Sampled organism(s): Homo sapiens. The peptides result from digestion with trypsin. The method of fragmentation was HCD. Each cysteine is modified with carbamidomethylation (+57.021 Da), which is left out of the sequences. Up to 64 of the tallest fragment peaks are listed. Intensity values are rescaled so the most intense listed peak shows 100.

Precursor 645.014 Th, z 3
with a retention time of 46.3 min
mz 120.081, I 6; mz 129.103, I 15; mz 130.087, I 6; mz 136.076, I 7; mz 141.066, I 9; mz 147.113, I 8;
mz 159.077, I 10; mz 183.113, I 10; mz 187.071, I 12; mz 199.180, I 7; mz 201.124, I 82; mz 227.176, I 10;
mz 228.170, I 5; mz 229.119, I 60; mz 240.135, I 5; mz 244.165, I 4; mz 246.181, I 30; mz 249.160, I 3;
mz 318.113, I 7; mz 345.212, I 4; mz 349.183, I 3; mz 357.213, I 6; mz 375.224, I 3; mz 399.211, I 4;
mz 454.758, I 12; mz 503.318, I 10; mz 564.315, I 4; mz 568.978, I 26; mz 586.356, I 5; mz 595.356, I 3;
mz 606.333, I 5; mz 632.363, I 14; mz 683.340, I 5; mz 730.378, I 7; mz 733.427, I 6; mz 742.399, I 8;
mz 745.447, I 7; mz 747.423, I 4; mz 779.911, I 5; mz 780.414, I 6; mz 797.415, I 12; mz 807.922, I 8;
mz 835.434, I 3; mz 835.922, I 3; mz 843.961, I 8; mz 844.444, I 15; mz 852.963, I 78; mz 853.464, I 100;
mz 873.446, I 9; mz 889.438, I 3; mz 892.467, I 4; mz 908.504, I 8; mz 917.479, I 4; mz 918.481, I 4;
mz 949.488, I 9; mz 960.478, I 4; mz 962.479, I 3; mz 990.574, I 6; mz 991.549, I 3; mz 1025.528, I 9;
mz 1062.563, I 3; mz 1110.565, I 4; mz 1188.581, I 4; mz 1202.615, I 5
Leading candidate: VEPDRLLSDYIEKEVK - almost certain
Modified residues: none
Molecular formula: C86H141N21O29
Calculated monoisotopic mass: 1932.0204 Da
Intensity explained: 72%
Backbone bonds with an ion: 10 of 15
Protein's organism: Homo sapiens
Labelled peaks: 853.464 [y14 2+ iso1] | 201.124 [a2] | 852.963 [y14 2+] | 229.119 [b2] | 246.181 [y2] | 568.978 [y14 3+] | 129.103 [y1-H2O] | 632.363 [y5] | 454.758 [y7 2+] | 503.318 [y4] | 227.176 [internal-LL] | 1025.528 [b9] | 147.113 [y1] | 843.961 [y14-H2O 2+] | 908.504 [y7] | 199.180 [internal-LL-CO] | 745.447 [y6] | 136.076 [immonium Y] | 780.414 [b13 2+ iso1] | 130.087 [y1-NH3] | 357.213 [y3-H2O] | 779.911 [b13 2+] | 228.170 [y2-H2O] | 1110.565 [y9] | 1188.581 [b10] | 917.479 [y15 2+] | 835.922 [b14-NH3 2+] | 595.356 [internal-PDRLL] | 375.224 [y3] | 835.434 [b14-H2O 2+]